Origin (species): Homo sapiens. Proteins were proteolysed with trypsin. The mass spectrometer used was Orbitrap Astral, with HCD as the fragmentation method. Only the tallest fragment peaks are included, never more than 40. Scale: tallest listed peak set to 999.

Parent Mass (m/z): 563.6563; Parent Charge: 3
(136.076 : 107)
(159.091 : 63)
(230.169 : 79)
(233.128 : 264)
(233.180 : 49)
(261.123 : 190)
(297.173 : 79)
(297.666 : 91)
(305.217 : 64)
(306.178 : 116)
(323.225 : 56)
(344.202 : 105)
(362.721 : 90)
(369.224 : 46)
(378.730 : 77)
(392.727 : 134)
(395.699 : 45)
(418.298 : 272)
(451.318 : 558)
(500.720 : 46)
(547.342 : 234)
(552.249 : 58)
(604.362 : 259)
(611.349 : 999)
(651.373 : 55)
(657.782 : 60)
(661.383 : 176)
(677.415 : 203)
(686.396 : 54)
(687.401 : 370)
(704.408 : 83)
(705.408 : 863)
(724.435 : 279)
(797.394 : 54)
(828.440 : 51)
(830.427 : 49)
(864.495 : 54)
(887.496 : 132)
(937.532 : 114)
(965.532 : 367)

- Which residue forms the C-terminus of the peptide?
  The residue is lysine (K).

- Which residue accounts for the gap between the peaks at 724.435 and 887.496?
  The step is 163.061; tyrosine (Y) has residue mass 163.063 and matches it.

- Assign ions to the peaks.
  451.318 -> y1 +K(+304.21), 611.349 -> y2 +C(+57.02), 306.178 -> y2^2+, 724.435 -> y3 +L, 362.721 -> y3^2+, 887.496 -> y4 +Y, 418.298 -> b1 +(+304.21)-L, 547.342 -> b2 +E, 604.362 -> b3 +G, 705.408 -> b4 +T, 965.532 -> b6 +PY, 297.666 -> y2-NH3^2+, 687.401 -> b4-H2O, 677.415 -> a4, 937.532 -> a6, 233.128 -> int(PY-CO), 261.123 -> int(PY), 136.076 -> Y immonium

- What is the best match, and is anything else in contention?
  (+304.21)-LEGTPYLC(+57.02)K(+304.21)
Confidence: 0.99

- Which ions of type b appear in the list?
  b1, b2, b3, b4 and b6.